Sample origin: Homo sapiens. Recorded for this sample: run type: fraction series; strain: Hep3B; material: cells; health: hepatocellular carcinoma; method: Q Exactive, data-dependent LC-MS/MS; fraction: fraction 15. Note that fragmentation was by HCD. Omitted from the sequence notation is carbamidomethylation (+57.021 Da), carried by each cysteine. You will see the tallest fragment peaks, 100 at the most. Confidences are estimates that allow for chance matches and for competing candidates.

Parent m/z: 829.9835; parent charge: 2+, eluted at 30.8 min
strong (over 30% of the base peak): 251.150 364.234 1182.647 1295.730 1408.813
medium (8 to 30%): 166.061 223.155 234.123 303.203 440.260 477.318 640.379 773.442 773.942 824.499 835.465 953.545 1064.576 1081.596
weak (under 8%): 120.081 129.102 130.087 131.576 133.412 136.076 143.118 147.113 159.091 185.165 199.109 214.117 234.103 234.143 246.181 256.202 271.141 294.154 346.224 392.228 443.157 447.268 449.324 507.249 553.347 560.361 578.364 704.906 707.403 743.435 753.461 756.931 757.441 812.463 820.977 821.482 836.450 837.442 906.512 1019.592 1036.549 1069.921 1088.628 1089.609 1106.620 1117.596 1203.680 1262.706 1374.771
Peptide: LHLLTQEALSIHGVK (99%)
Monoisotopic mass: 1657.9515 Da; Taxon: Homo sapiens; Precursor neutral mass: 1657.952 Da
Annotation:
mz,ion
147.113,y1 +K
246.181,y2 +V
303.203,y3 +G
440.260,y4 +H
553.347,y5 +I
640.379,y6 +S
753.461,y7 +L
824.499,y8 +A
953.545,y9 +E
1081.596,y10 +Q
1182.647,y11 +T
1295.730,y12 +L
1408.813,y13 +L
704.906,y13^2+
773.442,y14^2+ +H
251.150,b2 +LH
364.234,b3 +L
477.318,b4 +L
578.364,b5 +T
835.465,b7 +QE
906.512,b8 +A
1019.592,b9 +L
1106.620,b10 +S
707.403,b13^2+ +IHG
756.931,b14^2+ +V
129.102,y1-H2O
130.087,y1-NH3
1064.576,y10-NH3
346.224,b3-H2O
560.361,b5-H2O
223.155,a2
449.324,a4
820.977,precursor-H2O^2+
294.154,int. HGV
773.942,y14^2+ iso1
821.482,precursor-H2O^2+ iso1